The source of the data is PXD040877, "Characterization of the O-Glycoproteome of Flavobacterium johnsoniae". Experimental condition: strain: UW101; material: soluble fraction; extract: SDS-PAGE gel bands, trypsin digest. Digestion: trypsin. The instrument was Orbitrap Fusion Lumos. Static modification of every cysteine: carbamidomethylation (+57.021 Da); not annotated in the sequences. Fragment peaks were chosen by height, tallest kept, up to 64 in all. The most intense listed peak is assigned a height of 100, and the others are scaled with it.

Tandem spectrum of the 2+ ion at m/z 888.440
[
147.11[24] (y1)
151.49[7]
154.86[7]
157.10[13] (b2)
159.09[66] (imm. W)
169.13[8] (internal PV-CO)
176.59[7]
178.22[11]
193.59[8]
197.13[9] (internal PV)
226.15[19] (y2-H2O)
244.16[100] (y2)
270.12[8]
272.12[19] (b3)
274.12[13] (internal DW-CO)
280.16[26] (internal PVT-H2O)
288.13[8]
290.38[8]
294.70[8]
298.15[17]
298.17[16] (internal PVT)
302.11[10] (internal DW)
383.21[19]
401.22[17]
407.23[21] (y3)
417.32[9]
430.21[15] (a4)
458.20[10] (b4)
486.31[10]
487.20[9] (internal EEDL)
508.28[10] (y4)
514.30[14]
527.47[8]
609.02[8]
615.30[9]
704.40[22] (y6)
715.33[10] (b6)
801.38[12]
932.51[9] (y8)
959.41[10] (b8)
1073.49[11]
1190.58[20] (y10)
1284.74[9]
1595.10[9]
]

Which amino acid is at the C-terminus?
K, lysine.

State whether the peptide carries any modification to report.
The answer is no.

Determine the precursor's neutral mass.
1774.865 Da [(m/z − 1.00728) × 2].

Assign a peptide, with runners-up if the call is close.
GVDWKEEDLPVTYPK
Estimated confidence: 99%

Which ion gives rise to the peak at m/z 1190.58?
The m/z 1190.58 peak is y10, meaning the last 10 residues (EEDLPVTYPK), charge 1+.

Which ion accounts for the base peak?
The ion observed at m/z 244.16 is y2. It represents the last 2 residues (PK), charge 1+.